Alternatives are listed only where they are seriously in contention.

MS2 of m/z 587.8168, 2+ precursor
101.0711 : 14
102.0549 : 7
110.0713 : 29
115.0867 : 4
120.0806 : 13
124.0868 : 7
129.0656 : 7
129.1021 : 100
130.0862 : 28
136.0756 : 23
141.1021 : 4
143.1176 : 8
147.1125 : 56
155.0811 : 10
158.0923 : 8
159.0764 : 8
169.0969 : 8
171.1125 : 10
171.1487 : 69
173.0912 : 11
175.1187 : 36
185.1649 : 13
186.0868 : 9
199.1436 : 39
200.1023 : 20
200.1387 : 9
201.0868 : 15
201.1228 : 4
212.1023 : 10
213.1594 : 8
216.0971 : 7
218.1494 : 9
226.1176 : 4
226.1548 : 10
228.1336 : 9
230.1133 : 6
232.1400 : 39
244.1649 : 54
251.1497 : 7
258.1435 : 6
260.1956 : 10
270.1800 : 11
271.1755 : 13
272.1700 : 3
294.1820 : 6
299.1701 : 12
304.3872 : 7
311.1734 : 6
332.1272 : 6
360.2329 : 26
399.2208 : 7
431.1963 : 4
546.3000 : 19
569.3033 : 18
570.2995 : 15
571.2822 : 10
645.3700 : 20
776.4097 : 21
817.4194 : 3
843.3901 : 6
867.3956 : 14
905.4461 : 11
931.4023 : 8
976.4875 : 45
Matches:
1. VVAEMVADKGR (prob. 0.99)
Modified residues: none | Chemical formula: C49H87N15O16S | Share of listed intensity explained: 35% | Backbone bonds with an ion: 8 of 10 | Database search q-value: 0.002 | Source protein: Uncharacterized protein (PCOR1329_LOCUS16011, A0ABN9QZB3) | Position in protein: 499-509 | Order not shown by the fragments: A7-D8
Ions assigned:
101.0711 : 14 (?)
102.0549 : 7 (E immonium)
110.0713 : 29 (?)
115.0867 : 4 (?)
120.0806 : 13 (?)
124.0868 : 7 (?)
129.0656 : 7 (?)
129.1021 : 100 (?)
130.0862 : 28 (?)
136.0756 : 23 (?)
141.1021 : 4 (?)
143.1176 : 8 (?)
147.1125 : 56 (?)
155.0811 : 10 (?)
158.0923 : 8 (y1-NH3)
159.0764 : 8 (?)
169.0969 : 8 (?)
171.1125 : 10 (?)
171.1487 : 69 (a2)
173.0912 : 11 (?)
175.1187 : 36 (y1)
185.1649 : 13 (?)
186.0868 : 9 (?)
199.1436 : 39 (b2)
200.1023 : 20 (?)
200.1387 : 9 (?)
201.0868 : 15 (?)
201.1228 : 4 (?)
212.1023 : 10 (?)
213.1594 : 8 (?)
216.0971 : 7 (?)
218.1494 : 9 (?)
226.1176 : 4 (?)
226.1548 : 10 (?)
228.1336 : 9 (?)
230.1133 : 6 (?)
232.1400 : 39 (y2)
244.1649 : 54 (?)
251.1497 : 7 (?)
258.1435 : 6 (?)
260.1956 : 10 (?)
270.1800 : 11 (b3)
271.1755 : 13 (?)
272.1700 : 3 (?)
294.1820 : 6 (?)
299.1701 : 12 (?)
304.3872 : 7 (?)
311.1734 : 6 (?)
332.1272 : 6 (internal AEM)
360.2329 : 26 (y3)
399.2208 : 7 (b4)
431.1963 : 4 (internal VAEM)
546.3000 : 19 (y5)
569.3033 : 18 (?)
570.2995 : 15 (?)
571.2822 : 10 (?)
645.3700 : 20 (y6)
776.4097 : 21 (y7)
817.4194 : 3 (?)
843.3901 : 6 (?)
867.3956 : 14 (?)
905.4461 : 11 (y8)
931.4023 : 8 (?)
976.4875 : 45 (y9)

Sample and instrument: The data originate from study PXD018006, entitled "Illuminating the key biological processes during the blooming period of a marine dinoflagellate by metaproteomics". The sample was obtained from Prorocentrum donghaiense. The sample: material: cells (field phytoplankton); setting: coastal sea, dinoflagellate bloom area; extract: tryptic peptides, high-pH reversed-phase fraction. Proteins were digested with trypsin. Fragmentation was carried out by HCD, with Q Exactive HF as the instrument.